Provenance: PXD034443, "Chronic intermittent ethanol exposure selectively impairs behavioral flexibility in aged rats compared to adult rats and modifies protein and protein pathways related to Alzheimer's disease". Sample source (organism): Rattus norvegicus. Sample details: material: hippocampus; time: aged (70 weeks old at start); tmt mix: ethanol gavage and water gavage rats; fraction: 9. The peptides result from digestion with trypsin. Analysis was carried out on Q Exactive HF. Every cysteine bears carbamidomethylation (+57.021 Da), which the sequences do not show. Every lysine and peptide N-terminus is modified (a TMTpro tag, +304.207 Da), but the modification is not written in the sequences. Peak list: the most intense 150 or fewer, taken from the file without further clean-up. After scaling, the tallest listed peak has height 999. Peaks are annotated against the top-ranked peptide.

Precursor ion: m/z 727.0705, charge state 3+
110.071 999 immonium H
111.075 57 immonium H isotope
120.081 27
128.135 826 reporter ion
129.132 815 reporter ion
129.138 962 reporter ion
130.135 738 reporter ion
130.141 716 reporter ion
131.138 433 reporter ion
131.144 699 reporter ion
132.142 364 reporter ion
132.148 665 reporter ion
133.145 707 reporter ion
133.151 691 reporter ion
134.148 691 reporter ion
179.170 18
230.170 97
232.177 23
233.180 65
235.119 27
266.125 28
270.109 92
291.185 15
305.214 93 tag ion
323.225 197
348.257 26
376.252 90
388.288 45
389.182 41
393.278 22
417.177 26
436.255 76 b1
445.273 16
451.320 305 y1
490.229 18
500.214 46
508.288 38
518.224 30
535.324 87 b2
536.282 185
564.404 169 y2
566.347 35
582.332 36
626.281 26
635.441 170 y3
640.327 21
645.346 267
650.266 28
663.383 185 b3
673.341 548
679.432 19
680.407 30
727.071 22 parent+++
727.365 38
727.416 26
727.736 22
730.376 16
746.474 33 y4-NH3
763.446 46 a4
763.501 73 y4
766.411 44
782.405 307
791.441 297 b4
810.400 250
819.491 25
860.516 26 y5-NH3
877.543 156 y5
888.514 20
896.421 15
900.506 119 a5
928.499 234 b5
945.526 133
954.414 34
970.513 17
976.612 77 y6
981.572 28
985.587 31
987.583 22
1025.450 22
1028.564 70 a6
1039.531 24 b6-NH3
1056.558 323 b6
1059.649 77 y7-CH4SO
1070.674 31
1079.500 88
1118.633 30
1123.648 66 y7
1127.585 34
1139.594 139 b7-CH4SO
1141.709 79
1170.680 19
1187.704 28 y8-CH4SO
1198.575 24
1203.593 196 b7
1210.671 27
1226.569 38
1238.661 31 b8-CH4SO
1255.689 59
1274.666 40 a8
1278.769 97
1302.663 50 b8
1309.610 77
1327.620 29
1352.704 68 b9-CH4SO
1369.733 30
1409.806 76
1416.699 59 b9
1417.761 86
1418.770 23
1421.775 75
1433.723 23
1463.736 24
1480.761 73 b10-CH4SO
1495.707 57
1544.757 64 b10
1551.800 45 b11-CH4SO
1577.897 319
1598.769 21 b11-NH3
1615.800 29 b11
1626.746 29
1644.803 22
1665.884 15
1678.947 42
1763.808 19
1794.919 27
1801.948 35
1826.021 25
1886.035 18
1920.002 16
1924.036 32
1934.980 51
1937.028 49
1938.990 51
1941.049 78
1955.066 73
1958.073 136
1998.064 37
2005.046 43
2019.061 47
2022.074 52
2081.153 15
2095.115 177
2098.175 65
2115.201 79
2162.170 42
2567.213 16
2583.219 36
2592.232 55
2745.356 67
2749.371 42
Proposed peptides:
  MVQQHQM[Oxidation]VNQALK (prob. 0.99)
Elemental formula: C81[13C]14H161N23[15N]4O26S2 | Explained intensity: 68% | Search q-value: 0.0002 | Observed mass: 2178.190 Da | Residues whose order the peaks leave open: none